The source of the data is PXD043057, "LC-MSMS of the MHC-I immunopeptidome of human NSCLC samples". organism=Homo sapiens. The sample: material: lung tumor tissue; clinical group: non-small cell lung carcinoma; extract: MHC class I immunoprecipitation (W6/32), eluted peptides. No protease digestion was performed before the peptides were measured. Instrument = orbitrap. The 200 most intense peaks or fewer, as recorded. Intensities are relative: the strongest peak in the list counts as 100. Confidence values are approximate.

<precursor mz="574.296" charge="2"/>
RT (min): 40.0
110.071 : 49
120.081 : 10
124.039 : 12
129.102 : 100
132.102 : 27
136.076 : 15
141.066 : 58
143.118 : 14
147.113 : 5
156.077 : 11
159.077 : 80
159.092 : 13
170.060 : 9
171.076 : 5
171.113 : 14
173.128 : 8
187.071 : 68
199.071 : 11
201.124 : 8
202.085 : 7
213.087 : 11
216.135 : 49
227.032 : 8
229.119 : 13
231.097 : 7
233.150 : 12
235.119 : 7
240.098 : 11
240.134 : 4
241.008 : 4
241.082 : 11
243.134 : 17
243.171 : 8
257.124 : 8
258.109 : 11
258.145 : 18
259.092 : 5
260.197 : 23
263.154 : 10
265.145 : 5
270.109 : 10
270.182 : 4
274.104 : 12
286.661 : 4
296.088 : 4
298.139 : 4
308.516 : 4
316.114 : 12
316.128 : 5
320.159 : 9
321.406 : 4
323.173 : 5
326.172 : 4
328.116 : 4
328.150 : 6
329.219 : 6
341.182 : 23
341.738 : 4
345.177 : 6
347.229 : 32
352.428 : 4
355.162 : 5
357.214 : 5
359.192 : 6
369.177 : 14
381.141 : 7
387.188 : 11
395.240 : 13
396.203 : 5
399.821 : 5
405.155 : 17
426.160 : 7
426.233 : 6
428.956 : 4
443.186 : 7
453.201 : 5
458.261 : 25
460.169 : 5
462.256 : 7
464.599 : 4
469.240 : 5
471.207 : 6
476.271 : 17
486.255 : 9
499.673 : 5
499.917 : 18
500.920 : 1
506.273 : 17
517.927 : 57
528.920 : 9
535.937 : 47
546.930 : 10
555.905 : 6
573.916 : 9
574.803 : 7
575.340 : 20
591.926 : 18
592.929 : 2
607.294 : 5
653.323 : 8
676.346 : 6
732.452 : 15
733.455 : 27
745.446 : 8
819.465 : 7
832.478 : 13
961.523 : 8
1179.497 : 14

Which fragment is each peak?
m/z 132.102: y1
m/z 159.077: a2
m/z 187.071: b2
m/z 240.134: SGI-H2O internal
m/z 243.171: y2-NH3
m/z 258.145: SGI internal
m/z 260.197: y2
m/z 270.182: GIV internal
m/z 274.104: ESG internal
m/z 316.114: b3
m/z 329.219: y3-H2O
m/z 345.177: ESK internal
m/z 347.229: y3
m/z 357.214: SGIV internal
m/z 387.188: ESGI internal
m/z 458.261: y4-H2O
m/z 460.169: b5
m/z 476.271: y4
m/z 745.446: y7
m/z 832.478: y8
m/z 961.523: y9

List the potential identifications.
GEESGIVESKL [firm]

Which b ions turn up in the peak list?
b2, b3 and b5.

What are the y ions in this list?
y1, y2, y3, y4, y7, y8 and y9.